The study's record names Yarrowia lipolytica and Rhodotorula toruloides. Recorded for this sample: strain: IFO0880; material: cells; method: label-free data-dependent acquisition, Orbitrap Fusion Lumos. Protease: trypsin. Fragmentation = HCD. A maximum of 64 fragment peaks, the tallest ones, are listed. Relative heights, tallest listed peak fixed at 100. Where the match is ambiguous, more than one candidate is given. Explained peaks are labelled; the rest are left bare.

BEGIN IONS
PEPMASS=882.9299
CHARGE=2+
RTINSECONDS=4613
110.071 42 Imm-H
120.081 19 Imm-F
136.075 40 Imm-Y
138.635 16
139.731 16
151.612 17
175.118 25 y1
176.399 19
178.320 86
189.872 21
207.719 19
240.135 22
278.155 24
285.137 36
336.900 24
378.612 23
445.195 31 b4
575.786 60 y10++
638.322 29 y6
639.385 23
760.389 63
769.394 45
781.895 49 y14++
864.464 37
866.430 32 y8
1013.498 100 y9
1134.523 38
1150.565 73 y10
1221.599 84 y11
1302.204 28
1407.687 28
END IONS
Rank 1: SDLEVAHFLDSVGGYR (99%)
Chemical formula: C78H117N21O26 | Calculated monoisotopic mass: 1763.8479 Da | Precursor error: -1.5 ppm | Matched intensity: 50% | Cleavages seen: 8 of 15 | Precursor neutral mass: 1763.845 Da | Residues the ladder does not order: S1-D2, L3-E4, L9-D10, S11-Y15